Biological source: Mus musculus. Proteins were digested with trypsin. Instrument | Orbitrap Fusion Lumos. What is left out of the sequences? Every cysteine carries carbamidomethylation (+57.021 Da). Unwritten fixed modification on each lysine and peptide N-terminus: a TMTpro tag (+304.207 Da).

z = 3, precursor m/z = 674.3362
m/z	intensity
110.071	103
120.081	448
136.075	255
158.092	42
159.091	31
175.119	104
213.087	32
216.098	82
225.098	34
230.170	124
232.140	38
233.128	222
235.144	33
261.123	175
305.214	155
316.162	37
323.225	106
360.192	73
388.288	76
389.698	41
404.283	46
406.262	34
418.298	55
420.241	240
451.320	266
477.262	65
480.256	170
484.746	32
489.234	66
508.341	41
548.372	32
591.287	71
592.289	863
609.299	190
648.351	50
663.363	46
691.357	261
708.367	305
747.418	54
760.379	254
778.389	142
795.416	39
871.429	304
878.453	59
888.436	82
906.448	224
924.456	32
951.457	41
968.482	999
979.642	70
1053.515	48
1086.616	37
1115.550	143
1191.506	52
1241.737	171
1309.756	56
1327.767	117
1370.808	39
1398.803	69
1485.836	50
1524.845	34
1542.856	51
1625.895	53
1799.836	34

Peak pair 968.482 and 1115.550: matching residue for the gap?
The difference is 147.068, which corresponds to phenylalanine (F), residue mass 147.068.

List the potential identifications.
N[Deamidated]GDVSQFPYVEFTGR - 99%

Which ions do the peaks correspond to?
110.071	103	?
120.081	448	imm F
136.075	255	imm Y
158.092	42	y1-NH3
159.091	31	?
175.119	104	y1
213.087	32	?
216.098	82	SQ internal
225.098	34	?
230.170	124	?
232.140	38	y2
233.128	222	PY-CO internal
235.144	33	?
261.123	175	PY internal
305.214	155	tag ion
316.162	37	y3-NH3
323.225	106	?
360.192	73	PYV internal
388.288	76	?
389.698	41	?
404.283	46	?
406.262	34	?
418.298	55	?
420.241	240	b1
451.320	266	?
477.262	65	b2
480.256	170	y4
484.746	32	y8^2
489.234	66	PYVE internal
508.341	41	?
548.372	32	?
591.287	71	y5-H2O
592.289	863	b3
609.299	190	y5
648.351	50	?
663.363	46	a4
691.357	261	b4
708.367	305	y6
747.418	54	?
760.379	254	b5-H2O
778.389	142	b5
795.416	39	?
871.429	304	y7
878.453	59	a6
888.436	82	b6-H2O
906.448	224	b6
924.456	32	?
951.457	41	y8-NH3
968.482	999	y8
979.642	70	?
1053.515	48	b7
1086.616	37	?
1115.550	143	y9
1191.506	52	?
1241.737	171	?
1309.756	56	?
1327.767	117	?
1370.808	39	?
1398.803	69	?
1485.836	50	?
1524.845	34	?
1542.856	51	?
1625.895	53	?
1799.836	34	?